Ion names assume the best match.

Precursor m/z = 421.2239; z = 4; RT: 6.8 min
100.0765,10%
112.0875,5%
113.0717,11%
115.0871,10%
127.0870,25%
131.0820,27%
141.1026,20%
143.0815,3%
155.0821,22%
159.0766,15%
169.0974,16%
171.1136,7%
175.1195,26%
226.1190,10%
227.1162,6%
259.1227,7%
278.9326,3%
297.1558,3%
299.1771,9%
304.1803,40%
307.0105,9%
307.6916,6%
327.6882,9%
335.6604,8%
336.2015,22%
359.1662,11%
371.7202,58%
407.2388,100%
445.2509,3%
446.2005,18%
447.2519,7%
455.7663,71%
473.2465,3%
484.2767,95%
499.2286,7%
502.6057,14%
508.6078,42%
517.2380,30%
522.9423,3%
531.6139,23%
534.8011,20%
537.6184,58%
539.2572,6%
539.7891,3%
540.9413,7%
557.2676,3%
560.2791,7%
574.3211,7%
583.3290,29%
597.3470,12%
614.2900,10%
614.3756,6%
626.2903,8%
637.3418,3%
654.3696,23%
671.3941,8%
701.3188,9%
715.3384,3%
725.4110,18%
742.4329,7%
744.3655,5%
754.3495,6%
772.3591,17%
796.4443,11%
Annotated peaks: y1 at 175.1195, y5 at 614.3756, y5++ at 307.6916, y6 at 671.3941, y6++ at 336.2015, y7 at 742.4329, y7++ at 371.7202, y8++ at 407.2388, y9++ at 455.7663, y9+++ at 304.1803, y10++ at 484.2767, y11++ at 534.8011, y12++ at 583.3290, y15+++ at 508.6078, y16+++ at 537.6184, b2 at 159.0766, b5 at 517.2380, b5++ at 259.1227, b6 at 614.2900, b7 at 715.3384, b8 at 772.3591, y5-NH3 at 597.3470, y5-NH3++ at 299.1771, y6-NH3 at 654.3696, y6-NH3++ at 327.6882, y7-NH3 at 725.4110, y8-NH3 at 796.4443, y9-NH3++ at 447.2519, y12-H2O++ at 574.3211, b5-H2O at 499.2286, b8-H2O at 754.3495, a2 at 131.0820, a8 at 744.3655, internal AA-CO at 115.0871, internal GP-CO at 127.0870, internal PA-CO at 141.1026, internal AA at 143.0815, internal GP at 155.0821, internal PA at 169.0974, internal GPA at 226.1190, internal GPAA at 297.1558, internal SRD at 359.1662, internal SSRD at 446.2005, Imm-R-NH3 at 112.0875
Candidate: ASSRDPTGPAAGPSRVR - 99%
Chemical formula: C68H116N26O24
Theoretical neutral mass: 1680.8656 Da
Precursor mass error: +0.5 ppm
Protein match: Ferritin, mitochondrial (FTMT, Q8N4E7)
Species: Homo sapiens
Precursor neutral mass: 1680.866 Da
Order not fixed by the main ion series: S3-D5, P13-V16

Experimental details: The specimen is from Homo sapiens. Recorded for this sample: material: ejaculated spermatozoa. These are HCD spectra.